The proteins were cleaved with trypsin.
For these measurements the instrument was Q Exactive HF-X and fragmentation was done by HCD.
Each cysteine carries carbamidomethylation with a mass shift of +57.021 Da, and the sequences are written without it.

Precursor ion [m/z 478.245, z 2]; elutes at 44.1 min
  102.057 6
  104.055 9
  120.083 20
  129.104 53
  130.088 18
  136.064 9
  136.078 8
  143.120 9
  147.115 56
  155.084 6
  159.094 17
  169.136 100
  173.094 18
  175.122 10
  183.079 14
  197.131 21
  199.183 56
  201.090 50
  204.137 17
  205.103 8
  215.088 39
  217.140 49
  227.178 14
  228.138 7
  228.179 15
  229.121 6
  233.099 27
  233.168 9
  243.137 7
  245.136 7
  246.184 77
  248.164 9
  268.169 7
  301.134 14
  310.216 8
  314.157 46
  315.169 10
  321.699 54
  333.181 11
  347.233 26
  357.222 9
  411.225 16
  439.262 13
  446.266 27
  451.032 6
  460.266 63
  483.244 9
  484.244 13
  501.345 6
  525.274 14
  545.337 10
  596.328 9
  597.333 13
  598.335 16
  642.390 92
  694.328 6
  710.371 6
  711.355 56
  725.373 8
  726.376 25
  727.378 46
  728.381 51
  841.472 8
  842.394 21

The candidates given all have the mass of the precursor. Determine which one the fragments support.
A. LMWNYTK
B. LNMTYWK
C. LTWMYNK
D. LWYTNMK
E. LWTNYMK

A

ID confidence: 0.99
What each peak is:
ion	m/z
y1	147.115
y2	248.164
y3	411.225
y4	525.274
y5	711.355
y6	842.394
b2	245.136
y1-H2O	129.104
y1-NH3	130.088
y5-NH3	694.328
a2	217.140
immonium M	104.055
immonium Y	136.078
immonium W	159.094
Probably co-isolated: EAIPVLEGK, charge 2, m/z 478.28; its peaks: b2 201.090, y2 204.137, y3 333.181, y4 446.266, y5 545.337, y6 642.390